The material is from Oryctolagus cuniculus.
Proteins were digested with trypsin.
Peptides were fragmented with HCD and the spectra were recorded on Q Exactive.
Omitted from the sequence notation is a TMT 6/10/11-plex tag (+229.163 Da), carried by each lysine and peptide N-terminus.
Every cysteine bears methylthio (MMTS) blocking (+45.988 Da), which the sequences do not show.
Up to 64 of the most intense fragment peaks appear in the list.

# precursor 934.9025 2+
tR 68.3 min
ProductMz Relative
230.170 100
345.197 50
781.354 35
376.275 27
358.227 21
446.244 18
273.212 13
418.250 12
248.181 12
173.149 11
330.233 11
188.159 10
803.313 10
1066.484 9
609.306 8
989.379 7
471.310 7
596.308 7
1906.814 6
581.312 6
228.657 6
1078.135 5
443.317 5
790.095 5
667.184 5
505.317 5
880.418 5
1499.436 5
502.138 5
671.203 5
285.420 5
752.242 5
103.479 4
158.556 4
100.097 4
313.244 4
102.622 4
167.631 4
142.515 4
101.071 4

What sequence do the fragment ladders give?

The precursor, m/z 934.9025 with charge state 2+, has neutral mass 1867.790 Da.

y ions in order from the C-terminus, measured from water plus a proton (19.018):
y1 376.275: +357.257 = K(+229.16)
y2 505.317: +129.042 = E
y4 803.313: +297.996 = a gap consistent with C(+45.99) + C(+45.99)
y 989.379: +186.066 = a gap, perhaps W, or A + D, or E + G
Subtract the last y ion from the whole peptide (MH+): 879.42 = residues not identified by this step

b series, reading in from the N-terminus, initial value a proton (1.007):
b1 345.197: +344.190 = D with the terminal +229.16
b2 446.244: +101.047 = T
b3 609.306: +163.062 = Y
b5 781.354: +172.048 = a gap, perhaps D + G
b6 880.418: +99.064 = V
b 1066.484: +186.066 = a gap, perhaps W, or A + D, or E + G

Partial sequence: DTY[gap 172.048]V[gap 186.066][gap 297.996]EK.

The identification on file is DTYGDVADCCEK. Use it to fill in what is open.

172.048 = GD (calculated 172.048)
186.066 = AD (calculated 186.064)
297.996 = C[+45.9877]C[+45.9877] (calculated 297.994)
Peptide mass: 1867.787 Da (calculated).

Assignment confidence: very strong, 99%
Labelled peaks:
376.275,y1 +K
505.317,y2 +E
803.313,y4 +CC
989.379,y6 +AD
345.197,b1 +D
446.244,b2 +T
609.306,b3 +Y
781.354,b5 +GD
880.418,b6 +V
1066.484,b8 +AD
418.250,a2
581.312,a3
230.170,tag ion